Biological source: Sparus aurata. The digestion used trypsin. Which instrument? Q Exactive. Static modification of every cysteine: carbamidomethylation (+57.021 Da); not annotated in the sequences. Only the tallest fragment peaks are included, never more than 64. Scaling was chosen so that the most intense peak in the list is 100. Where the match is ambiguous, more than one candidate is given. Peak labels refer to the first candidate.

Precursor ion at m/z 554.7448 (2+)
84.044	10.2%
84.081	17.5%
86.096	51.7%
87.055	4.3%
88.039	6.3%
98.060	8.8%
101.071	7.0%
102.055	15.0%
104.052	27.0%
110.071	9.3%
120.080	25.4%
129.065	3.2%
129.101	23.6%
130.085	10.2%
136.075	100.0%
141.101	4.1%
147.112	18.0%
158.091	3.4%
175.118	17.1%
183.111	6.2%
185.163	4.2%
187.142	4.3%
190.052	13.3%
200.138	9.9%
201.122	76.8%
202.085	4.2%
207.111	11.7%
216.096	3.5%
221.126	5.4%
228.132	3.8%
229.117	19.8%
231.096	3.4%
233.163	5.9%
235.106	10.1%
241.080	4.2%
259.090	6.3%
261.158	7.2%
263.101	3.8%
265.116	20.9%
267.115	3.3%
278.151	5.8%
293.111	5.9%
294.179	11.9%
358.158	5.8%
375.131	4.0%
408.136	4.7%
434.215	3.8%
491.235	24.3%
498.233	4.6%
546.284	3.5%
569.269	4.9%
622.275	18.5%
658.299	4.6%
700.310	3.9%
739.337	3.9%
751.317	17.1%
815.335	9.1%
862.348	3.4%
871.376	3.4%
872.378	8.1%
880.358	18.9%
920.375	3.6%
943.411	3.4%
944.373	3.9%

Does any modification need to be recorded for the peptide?
No modifications to list.

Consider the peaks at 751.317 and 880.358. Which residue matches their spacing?
The peaks are 129.041 apart, matching glutamate (E) with residue mass 129.043.

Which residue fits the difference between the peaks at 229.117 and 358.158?
The residue matching the gap of 129.041 is glutamate (E), residue mass 129.043.

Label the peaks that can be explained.
imm. E-H2O = 84.044, imm. L/I = 86.096, a1 = 88.039, imm. E = 102.055, imm. M = 104.052, y1-NH3 = 158.091, y1 = 175.118, a2 = 201.122, b2 = 229.117, b3 = 358.158, internal-EMGG = 375.131, y4 = 434.215, y5 = 491.235, y6 = 622.275, y7 = 751.317, y8-H2O = 862.348, y8 = 880.358

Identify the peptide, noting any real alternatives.
#1 DIEEMGGMAR | good, 90%
Apparently also in the isolation window: YEDMAGYMK (2+, m/z 554.23): y1 = 147.112, y2 = 278.151, b2 = 293.111, b3 = 408.136, y4 = 498.233, y5 = 569.269, y6 = 700.310, y7 = 815.335, y8 = 944.373